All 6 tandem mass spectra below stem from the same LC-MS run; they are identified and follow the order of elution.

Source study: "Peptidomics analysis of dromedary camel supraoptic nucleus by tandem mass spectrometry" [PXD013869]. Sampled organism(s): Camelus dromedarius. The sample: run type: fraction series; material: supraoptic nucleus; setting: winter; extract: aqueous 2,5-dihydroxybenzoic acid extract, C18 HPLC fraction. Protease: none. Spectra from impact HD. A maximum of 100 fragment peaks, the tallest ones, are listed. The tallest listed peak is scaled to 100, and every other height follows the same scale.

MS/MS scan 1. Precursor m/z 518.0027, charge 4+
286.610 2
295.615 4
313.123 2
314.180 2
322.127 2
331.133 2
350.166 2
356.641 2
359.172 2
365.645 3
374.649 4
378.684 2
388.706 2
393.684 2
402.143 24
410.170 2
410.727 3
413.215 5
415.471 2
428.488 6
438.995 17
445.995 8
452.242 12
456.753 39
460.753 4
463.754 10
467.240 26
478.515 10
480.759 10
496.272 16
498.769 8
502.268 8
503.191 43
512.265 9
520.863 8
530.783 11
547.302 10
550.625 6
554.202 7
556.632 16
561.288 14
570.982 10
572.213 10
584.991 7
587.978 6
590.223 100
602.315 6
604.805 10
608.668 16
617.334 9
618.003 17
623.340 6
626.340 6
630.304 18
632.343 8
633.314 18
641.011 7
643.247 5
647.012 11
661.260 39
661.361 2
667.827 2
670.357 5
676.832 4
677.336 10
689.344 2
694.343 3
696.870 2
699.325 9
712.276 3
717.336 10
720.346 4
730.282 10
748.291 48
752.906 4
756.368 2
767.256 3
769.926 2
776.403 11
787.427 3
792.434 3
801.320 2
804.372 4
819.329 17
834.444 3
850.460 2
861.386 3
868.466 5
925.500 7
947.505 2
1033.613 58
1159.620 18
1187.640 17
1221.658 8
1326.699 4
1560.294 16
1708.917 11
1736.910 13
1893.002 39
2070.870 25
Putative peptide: RFYYSSGSSSPTHAKSAHV [probable, 90%]
Monoisotopic mass: 2067.9763 Da | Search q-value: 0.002 | Species: Camelus dromedarius
Peak identities: y4 = 413.215; y8 = 850.460; y9 = 947.505; y11 2+ = 561.288; y12 2+ = 604.805; y13 2+ = 633.314; y14 2+ = 676.832; y15 2+ = 720.346; b3 = 467.240; b4 = 630.304; b5 = 717.336; b5 2+ = 359.172; b6 = 804.372; b7 = 861.386; y14-H2O 2+ = 667.827; b5-H2O = 699.325; b5-H2O 2+ = 350.166; b6-H2O 2+ = 393.684; a5 = 689.344

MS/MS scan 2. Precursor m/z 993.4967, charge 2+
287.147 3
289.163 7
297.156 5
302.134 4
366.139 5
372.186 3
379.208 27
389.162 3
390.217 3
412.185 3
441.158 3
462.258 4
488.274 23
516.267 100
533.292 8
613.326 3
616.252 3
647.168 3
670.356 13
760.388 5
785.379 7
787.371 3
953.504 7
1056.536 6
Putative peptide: VAAHHPGDFTPSVHASLDK [probable, 90%]
Monoisotopic mass: 1984.9755 Da | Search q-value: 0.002
Peak identities: y4 = 462.258; y5 = 533.292; y6 = 670.356; y9 = 953.504; b4 = 379.208; b5 = 516.267; b6 = 613.326; b8 = 785.379; a5 = 488.274

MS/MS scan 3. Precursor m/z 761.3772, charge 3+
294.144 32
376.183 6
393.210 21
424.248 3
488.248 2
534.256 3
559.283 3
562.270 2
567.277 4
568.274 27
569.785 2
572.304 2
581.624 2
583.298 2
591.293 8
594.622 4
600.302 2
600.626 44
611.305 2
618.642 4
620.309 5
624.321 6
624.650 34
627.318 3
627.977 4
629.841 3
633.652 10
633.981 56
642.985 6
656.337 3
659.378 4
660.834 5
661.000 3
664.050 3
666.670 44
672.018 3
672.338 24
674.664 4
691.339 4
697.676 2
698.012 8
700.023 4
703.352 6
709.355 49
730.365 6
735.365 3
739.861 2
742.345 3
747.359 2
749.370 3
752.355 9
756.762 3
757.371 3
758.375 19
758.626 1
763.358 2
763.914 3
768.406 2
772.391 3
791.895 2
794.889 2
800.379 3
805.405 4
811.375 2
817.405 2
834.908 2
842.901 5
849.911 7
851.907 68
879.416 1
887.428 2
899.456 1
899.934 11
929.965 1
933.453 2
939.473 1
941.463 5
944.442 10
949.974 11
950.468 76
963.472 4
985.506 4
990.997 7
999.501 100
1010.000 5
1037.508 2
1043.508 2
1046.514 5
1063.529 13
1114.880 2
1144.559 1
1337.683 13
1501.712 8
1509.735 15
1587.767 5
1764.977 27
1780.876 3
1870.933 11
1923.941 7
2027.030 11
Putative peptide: FIYSHYKQATVGDVNTERPG [probable, 90%]
Monoisotopic mass: 2281.1127 Da | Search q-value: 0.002 | Species: Camelus dromedarius
Peak identities: y5 = 559.283; y7 = 772.391; y8 = 887.428; y9 = 944.442; y10 = 1043.508; y11 = 1144.559; y13 2+ = 672.338; y17 2+ = 929.965; y18 3+ = 674.664; b6 = 811.375; b7 = 939.473; b9 2+ = 569.785; b10 2+ = 620.309; b14 2+ = 805.405; b10-H2O 2+ = 611.305; b11-H2O 2+ = 660.834; b13-NH3 2+ = 747.359; b18-H2O 2+ = 1046.514

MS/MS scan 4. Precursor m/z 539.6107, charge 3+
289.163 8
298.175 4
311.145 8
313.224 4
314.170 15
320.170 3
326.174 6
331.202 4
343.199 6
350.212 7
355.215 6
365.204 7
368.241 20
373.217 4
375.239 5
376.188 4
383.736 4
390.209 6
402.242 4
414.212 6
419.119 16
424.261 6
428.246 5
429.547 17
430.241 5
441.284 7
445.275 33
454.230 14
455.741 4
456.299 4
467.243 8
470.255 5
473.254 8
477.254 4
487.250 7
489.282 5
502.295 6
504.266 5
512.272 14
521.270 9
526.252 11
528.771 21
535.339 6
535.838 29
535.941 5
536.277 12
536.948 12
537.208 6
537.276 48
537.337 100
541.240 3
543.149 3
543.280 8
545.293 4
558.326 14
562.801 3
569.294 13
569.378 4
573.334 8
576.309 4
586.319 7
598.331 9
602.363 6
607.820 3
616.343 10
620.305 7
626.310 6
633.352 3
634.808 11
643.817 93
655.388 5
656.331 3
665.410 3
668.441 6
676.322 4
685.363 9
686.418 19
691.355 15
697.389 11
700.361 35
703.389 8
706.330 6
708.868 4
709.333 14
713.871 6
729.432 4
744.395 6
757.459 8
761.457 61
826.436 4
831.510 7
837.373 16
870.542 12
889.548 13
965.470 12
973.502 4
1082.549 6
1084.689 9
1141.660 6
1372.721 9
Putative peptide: ARHFGKEFTPDLQA [secure, 99%]
Monoisotopic mass: 1615.8107 Da | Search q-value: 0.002
Peak identities: y3 = 331.202; y5 = 543.280; b3 = 365.204; b4 = 512.272; b5 = 569.294; b6 = 697.389; b7 = 826.436; b8 = 973.502; b8 2+ = 487.250; b11 2+ = 643.817; b12 2+ = 700.361; y3-NH3 = 314.170; y5-NH3 = 526.252; y6-H2O = 626.310; b9-H2O 2+ = 528.771; b11-H2O 2+ = 634.808; b12-H2O 2+ = 691.355; int PDLQ = 454.230

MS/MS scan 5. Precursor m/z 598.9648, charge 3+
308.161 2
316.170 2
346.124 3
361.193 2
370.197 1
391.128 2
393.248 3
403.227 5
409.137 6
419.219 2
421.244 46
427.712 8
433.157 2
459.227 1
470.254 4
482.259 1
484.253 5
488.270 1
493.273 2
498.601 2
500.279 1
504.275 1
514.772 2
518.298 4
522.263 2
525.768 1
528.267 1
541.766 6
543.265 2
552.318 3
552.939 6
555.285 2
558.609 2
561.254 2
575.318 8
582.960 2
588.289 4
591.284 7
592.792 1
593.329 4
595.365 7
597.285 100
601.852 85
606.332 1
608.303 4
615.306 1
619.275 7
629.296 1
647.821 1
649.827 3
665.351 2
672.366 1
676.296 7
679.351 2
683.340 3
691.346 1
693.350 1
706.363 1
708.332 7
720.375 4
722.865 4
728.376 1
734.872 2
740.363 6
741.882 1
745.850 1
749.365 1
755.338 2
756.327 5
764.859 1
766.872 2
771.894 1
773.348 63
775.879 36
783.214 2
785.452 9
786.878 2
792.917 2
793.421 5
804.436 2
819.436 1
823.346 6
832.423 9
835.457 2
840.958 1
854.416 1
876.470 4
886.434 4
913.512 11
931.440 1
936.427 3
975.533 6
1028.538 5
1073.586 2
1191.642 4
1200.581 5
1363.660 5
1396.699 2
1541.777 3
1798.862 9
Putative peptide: MLANARTDEQNKGLSF [probable, 90%]
Monoisotopic mass: 1793.8730 Da | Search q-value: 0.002 | Species: Camelus dromedarius
Peak identities: y6 = 665.351; y7 = 793.421; y11 2+ = 647.821; y12 2+ = 683.340; y13 2+ = 740.363; y14 2+ = 775.879; y15 2+ = 832.423; y15 3+ = 555.285; b3 = 316.170; b14 2+ = 771.894; y10-NH3 2+ = 561.254; y14-H2O 2+ = 766.872

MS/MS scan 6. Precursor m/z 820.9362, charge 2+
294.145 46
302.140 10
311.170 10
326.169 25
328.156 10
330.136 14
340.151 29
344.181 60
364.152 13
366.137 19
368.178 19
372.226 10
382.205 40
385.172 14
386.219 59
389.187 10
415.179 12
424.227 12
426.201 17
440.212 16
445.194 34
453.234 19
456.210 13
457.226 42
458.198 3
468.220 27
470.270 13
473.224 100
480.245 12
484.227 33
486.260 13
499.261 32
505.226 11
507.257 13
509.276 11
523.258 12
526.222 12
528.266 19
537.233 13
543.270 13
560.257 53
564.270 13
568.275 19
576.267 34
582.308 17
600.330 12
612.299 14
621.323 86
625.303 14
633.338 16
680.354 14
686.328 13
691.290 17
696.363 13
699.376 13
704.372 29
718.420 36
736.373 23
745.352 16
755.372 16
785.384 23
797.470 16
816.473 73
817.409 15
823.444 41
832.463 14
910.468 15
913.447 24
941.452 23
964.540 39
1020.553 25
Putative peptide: YAELRAKSTPSGFTL [probable, 90%]
Monoisotopic mass: 1639.8570 Da | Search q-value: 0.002 | Species: Camelus dromedarius
Peak identities: y6 = 621.323; b3 = 364.152; b5 = 633.338; b6 = 704.372; b7 = 832.463; b9 = 1020.553; b13-NH3 2+ = 696.363